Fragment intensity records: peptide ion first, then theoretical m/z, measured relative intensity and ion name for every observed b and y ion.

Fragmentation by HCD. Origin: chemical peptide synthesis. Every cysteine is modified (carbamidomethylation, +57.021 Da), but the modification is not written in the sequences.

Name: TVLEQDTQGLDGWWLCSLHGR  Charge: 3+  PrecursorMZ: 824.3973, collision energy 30
[
  mz:1684.801 ab:1 <y_14>
  mz:1556.743 ab:9 <y_13>
  mz:1499.721 ab:4 <y_12>
  mz:1386.637 ab:16 <y_11>
  mz:1271.610 ab:27 <y_10>
  mz:1214.589 ab:6 <y_9>
  mz:1136.034 ab:41 <y_19++>
  mz:1079.492 ab:27 <y_18++>
  mz:1028.509 ab:43 <y_8>
  mz:1014.971 ab:26 <y_17++>
  mz:972.463 ab:2 <b_9>
  mz:950.942 ab:31 <y_16++>
  mz:893.428 ab:28 <y_15++>
  mz:842.904 ab:12 <y_14++>
  mz:842.430 ab:49 <y_7>
  mz:778.875 ab:30 <y_13++>
  mz:750.364 ab:4 <y_12++>
  mz:729.346 ab:57 <y_6>
  mz:693.822 ab:9 <y_11++>
  mz:686.336 ab:2 <b_6>
  mz:636.309 ab:10 <y_10++>
  mz:607.798 ab:2 <y_9++>
  mz:571.309 ab:2 <b_5>
  mz:569.315 ab:21 <y_5>
  mz:514.758 ab:11 <y_8++>
  mz:482.283 ab:10 <y_4>
  mz:443.250 ab:8 <b_4>
  mz:421.719 ab:4 <y_7++>
  mz:369.199 ab:29 <y_3>
  mz:365.177 ab:8 <y_6++>
  mz:314.207 ab:26 <b_3>
  mz:232.140 ab:31 <y_2>
  mz:201.123 ab:100 <b_2>
  mz:175.119 ab:6 <y_1>
]

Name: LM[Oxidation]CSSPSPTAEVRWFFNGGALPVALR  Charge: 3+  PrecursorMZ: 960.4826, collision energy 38
[
  mz:1447.784 ab:21 <y_13>
  mz:1310.161 ab:23 <y_24++>
  mz:1261.705 ab:25 <y_12>
  mz:1230.145 ab:25 <y_23++>
  mz:1186.629 ab:24 <y_22++>
  mz:1143.113 ab:100 <y_21++>
  mz:1114.637 ab:23 <y_11>
  mz:1094.587 ab:12 <y_20++>
  mz:1051.071 ab:30 <y_19++>
  mz:967.568 ab:20 <y_10>
  mz:952.021 ab:10 <y_17++>
  mz:853.525 ab:26 <y_9>
  mz:851.981 ab:37 <y_15++>
  mz:802.446 ab:5 <y_14++>
  mz:796.504 ab:9 <y_8>
  mz:668.445 ab:9 <y_6>
  mz:555.361 ab:29 <y_5>
  mz:421.157 ab:17 <b_3>
  mz:359.240 ab:10 <y_3>
  mz:288.203 ab:5 <y_2>
  mz:261.127 ab:61 <b_2>
  mz:175.119 ab:64 <y_1>
]

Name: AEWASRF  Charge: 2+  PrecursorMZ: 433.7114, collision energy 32
[
  mz:795.378 ab:3 <y_6>
  mz:666.336 ab:100 <y_5>
  mz:480.257 ab:77 <y_4>
  mz:409.219 ab:25 <y_3>
  mz:333.672 ab:2 <y_5++>
  mz:322.187 ab:3 <y_2>
  mz:201.087 ab:19 <b_2>
  mz:166.086 ab:1 <y_1>
]

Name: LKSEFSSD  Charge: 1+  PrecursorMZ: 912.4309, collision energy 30
[
  mz:799.347 ab:62 <y_7>
  mz:692.361 ab:89 <b_6>
  mz:671.252 ab:45 <y_6>
  mz:605.329 ab:92 <b_5>
  mz:458.261 ab:100 <b_4>
  mz:455.177 ab:50 <y_4>
  mz:329.218 ab:60 <b_3>
  mz:308.109 ab:55 <y_3>
  mz:242.186 ab:88 <b_2>
  mz:221.077 ab:49 <y_2>
]

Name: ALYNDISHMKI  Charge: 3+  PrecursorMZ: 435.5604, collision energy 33
[
  mz:1120.546 ab:8 <y_9>
  mz:957.482 ab:73 <y_8>
  mz:843.439 ab:80 <y_7>
  mz:728.412 ab:50 <y_6>
  mz:615.328 ab:100 <y_5>
  mz:560.776 ab:15 <y_9++>
  mz:528.296 ab:51 <y_4>
  mz:479.245 ab:20 <y_8++>
  mz:422.223 ab:15 <y_7++>
  mz:391.237 ab:39 <y_3>
  mz:308.168 ab:8 <y_5++>
  mz:260.197 ab:55 <y_2>
  mz:185.128 ab:65 <b_2>
  mz:132.102 ab:44 <y_1>
]

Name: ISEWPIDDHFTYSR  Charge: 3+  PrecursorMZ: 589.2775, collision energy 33
[
  mz:1436.659 ab:1 <y_11>
  mz:1250.580 ab:21 <y_10>
  mz:1153.527 ab:8 <y_9>
  mz:1040.443 ab:19 <y_8>
  mz:925.416 ab:9 <y_7>
  mz:826.871 ab:5 <y_13++>
  mz:810.389 ab:19 <y_6>
  mz:783.355 ab:2 <y_12++>
  mz:718.833 ab:20 <y_11++>
  mz:673.330 ab:18 <y_5>
  mz:625.794 ab:100 <y_10++>
  mz:577.267 ab:9 <y_9++>
  mz:526.262 ab:13 <y_4>
  mz:520.725 ab:9 <y_8++>
  mz:516.245 ab:2 <b_4>
  mz:463.212 ab:5 <y_7++>
  mz:425.214 ab:4 <y_3>
  mz:405.698 ab:4 <y_6++>
  mz:330.166 ab:4 <b_3>
  mz:262.151 ab:4 <y_2>
  mz:201.123 ab:17 <b_2>
  mz:175.119 ab:9 <y_1>
]

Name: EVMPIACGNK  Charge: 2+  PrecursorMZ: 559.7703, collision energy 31
[
  mz:890.422 ab:23 <y_8>
  mz:759.382 ab:100 <y_7>
  mz:662.329 ab:11 <y_6>
  mz:549.245 ab:30 <y_5>
  mz:478.208 ab:12 <y_4>
  mz:445.715 ab:13 <y_8++>
  mz:380.195 ab:49 <y_7++>
  mz:360.159 ab:2 <b_3>
  mz:318.177 ab:3 <y_3>
  mz:261.156 ab:1 <y_2>
  mz:229.118 ab:40 <b_2>
  mz:147.113 ab:2 <y_1>
]

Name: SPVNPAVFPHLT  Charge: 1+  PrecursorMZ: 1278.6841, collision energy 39
[
  mz:665.362 ab:13 <b_7>
  mz:614.330 ab:13 <y_5>
  mz:566.293 ab:43 <b_6>
  mz:495.256 ab:31 <b_5>
  mz:467.261 ab:64 <y_4>
  mz:398.203 ab:100 <b_4>
  mz:370.208 ab:84 <y_3>
  mz:284.160 ab:67 <b_3>
  mz:185.092 ab:37 <b_2>
]

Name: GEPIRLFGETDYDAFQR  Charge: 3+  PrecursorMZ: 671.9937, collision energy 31
[
  mz:1215.600 ab:7 <b_11>
  mz:1201.512 ab:4 <y_10>
  mz:1015.448 ab:10 <y_8>
  mz:999.526 ab:9 <b_9>
  mz:914.455 ab:100 <y_15++>
  mz:870.483 ab:4 <b_8>
  mz:865.928 ab:6 <y_14++>
  mz:813.462 ab:19 <b_7>
  mz:809.386 ab:7 <y_13++>
  mz:799.373 ab:34 <y_6>
  mz:731.336 ab:1 <y_12++>
  mz:666.393 ab:2 <b_6>
  mz:636.310 ab:48 <y_5>
  mz:553.309 ab:2 <b_5>
  mz:521.283 ab:44 <y_4>
  mz:450.246 ab:15 <y_3>
  mz:407.235 ab:12 <b_7++>
  mz:303.178 ab:6 <y_2>
  mz:187.071 ab:25 <b_2>
  mz:175.119 ab:8 <y_1>
]